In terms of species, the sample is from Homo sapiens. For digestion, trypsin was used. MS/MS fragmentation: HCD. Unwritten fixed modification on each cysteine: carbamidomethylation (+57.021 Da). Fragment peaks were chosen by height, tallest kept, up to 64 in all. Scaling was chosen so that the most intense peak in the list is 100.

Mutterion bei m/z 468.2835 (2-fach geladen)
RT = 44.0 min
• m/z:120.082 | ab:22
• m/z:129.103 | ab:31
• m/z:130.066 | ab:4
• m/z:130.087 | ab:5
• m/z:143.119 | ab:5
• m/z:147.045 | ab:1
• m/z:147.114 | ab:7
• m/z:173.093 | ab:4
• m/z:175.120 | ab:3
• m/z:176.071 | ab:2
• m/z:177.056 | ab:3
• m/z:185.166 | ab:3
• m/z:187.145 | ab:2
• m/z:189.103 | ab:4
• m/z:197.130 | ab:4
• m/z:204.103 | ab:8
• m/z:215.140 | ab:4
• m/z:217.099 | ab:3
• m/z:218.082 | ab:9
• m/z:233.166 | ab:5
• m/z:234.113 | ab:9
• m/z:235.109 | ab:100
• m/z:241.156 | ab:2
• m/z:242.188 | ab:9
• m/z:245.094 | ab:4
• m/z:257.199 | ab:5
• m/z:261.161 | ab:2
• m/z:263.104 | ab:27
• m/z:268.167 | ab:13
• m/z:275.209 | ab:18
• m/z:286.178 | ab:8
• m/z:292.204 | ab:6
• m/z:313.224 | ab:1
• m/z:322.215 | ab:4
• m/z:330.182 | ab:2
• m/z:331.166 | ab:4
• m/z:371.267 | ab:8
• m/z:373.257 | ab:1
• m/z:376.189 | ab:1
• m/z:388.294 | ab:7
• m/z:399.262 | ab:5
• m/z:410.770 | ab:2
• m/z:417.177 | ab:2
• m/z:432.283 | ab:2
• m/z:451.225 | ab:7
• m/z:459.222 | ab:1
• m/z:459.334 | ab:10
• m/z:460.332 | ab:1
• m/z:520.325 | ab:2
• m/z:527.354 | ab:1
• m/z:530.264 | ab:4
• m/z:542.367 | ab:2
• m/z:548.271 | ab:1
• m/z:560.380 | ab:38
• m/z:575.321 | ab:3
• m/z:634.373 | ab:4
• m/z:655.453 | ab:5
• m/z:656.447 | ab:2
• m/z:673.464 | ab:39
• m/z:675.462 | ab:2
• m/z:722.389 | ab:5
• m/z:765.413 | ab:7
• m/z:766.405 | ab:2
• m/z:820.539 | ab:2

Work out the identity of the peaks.
120.082 Imm-F, 129.103 y1-H2O+, 130.087 y1-NH3+, 147.114 y1+, 173.093 internal-TA, 187.145 internal-LT-CO, 197.130 internal-LT-H2O, 215.140 internal-LT, 233.166 internal-FL-CO, 235.109 a2+, 242.188 internal-IK, 245.094 b2-H2O+, 257.199 y2-H2O+, 261.161 internal-FL, 263.104 b2+, 268.167 internal-LTA-H2O, 275.209 y2+, 286.178 internal-LTA, 313.224 internal-AIK, 371.267 y3-NH3+, 376.189 b3+, 388.294 y3+, 399.262 internal-LTAI, 410.770 y7++, 459.222 b4-H2O+, 459.334 y4+, 530.264 b5-H2O+, 542.367 y5-H2O+, 548.271 b5+, 560.380 y5+, 655.453 y6-H2O+, 673.464 y6+, 820.539 y7+

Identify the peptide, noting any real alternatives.
N(deam)FLTAIKK (0.99)

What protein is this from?
Alpha-1,3-mannosyl-glycoprotein 4-beta-N-acetylglucosaminyltransferase C (MGAT4C, Q9UBM8), residues 232 to 239.